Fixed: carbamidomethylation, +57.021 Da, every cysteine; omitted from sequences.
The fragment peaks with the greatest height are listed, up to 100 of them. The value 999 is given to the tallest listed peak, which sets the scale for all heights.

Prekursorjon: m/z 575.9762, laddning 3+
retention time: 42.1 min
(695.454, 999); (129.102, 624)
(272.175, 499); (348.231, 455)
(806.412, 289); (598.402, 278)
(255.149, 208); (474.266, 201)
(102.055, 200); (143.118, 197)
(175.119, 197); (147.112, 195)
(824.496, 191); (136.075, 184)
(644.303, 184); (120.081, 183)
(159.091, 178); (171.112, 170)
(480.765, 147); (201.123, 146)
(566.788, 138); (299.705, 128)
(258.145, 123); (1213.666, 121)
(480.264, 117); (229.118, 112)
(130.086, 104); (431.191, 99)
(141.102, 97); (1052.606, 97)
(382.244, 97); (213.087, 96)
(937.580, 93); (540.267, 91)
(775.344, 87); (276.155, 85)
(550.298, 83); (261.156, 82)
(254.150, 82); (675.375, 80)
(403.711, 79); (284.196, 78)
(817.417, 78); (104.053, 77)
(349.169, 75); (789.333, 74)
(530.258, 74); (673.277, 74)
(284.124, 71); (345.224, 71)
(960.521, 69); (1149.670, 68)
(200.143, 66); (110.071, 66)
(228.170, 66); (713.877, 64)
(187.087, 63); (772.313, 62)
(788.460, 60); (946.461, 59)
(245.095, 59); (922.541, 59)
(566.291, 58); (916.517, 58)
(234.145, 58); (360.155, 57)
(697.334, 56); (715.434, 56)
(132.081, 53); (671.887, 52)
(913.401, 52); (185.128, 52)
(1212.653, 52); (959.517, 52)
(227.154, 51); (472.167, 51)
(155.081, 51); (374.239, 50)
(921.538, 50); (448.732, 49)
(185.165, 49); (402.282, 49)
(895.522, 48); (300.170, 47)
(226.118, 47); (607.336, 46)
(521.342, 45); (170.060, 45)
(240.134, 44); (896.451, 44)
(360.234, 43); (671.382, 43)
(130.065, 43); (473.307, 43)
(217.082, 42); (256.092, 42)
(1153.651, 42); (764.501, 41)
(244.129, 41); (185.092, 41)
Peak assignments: y1 (175.119), y3 (402.282), y5 (598.402), y5²⁺ (299.705), y6 (695.454), y6²⁺ (348.231), y7 (824.496), y8 (937.580), y9 (1052.606), y10 (1153.651), y13²⁺ (713.877), b2 (300.170), b7 (789.333), a2 (272.175), internal IGS-H2O (240.134), internal IGS (258.145), internal PPVVK (521.342), imm E (102.055), imm W (159.091)
Assignment: WIGSETDLEPPVVKR
Posterior probability: 99%
Runners-up: none
Formula: C78H124N20O24 | Calculated monoisotopic mass: 1724.9097 Da | Precursor mass error: -1.7 ppm | Intensity explained: 34% | Backbone bonds with an ion: 9 of 14 | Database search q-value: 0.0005 | Source protein: Protein phosphatase 1 regulatory subunit 12A (PPP1R12A, O14974) | Protein positions: 17-31 | Stretches of unproven order: W1-I2, G3-E5, P11-V12, V13-K14
Probably co-isolated: VAIVKPGVPM[Oxidation]EIVLNK, charge 3, m/z 575.01; its peaks: y1 (147.112), b2 (171.112), y2 (261.156), b3 (284.196), y3 (374.239), y4 (473.307), y6 (715.434), b8 (764.501), y8 (959.517)

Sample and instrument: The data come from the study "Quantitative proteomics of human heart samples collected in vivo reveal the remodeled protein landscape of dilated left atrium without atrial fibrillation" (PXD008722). Taxonomy: Homo sapiens. The sample: material: right atrium biopsy; clinical group: mitral valve regurgitation; fraction: 3. Proteins were subjected to digestion with trypsin. Data were collected with HCD fragmentation on Q Exactive.